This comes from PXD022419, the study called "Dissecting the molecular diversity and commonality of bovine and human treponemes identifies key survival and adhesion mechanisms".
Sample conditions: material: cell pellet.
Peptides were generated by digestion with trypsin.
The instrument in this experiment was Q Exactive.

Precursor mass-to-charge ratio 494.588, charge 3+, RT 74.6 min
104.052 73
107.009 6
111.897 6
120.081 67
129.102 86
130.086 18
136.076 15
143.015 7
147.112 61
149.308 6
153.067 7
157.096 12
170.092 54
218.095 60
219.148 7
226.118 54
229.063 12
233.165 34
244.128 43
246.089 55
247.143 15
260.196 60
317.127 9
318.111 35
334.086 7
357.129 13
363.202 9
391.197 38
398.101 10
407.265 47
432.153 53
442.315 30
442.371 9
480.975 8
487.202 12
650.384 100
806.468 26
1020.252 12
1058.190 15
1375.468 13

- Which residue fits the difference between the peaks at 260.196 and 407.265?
  Gap 147.069: phenylalanine (F), residue mass 147.068.

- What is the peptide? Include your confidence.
  NMADMLGVGSVFIK
Match confidence: 99%

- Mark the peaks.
  147.112 y1
260.196 y2
407.265 y3
650.384 y6
806.468 y8
246.089 b2
317.127 b3
432.153 b4
129.102 y1-H2O
130.086 y1-NH3
229.063 b2-NH3
218.095 a2
157.096 int GV
219.148 int VF-CO
226.118 int VGS-H2O
244.128 int VGS
247.143 int VF
318.111 int MAD
391.197 int GSVF
104.052 imm. M
120.081 imm. F

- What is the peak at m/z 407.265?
  m/z 407.265 corresponds to y3, i.e. the last 3 residues (FIK), charge 1+.

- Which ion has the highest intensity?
  m/z 650.384 is due to y6, that is, the last 6 residues (GSVFIK), charge 1+.

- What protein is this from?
  Diaminopropionate ammonia-lyase (HMPREF9195_01607, A0AA87TG86, Treponema medium), residues 50 to 63.

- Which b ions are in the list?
  b2, b3 and b4.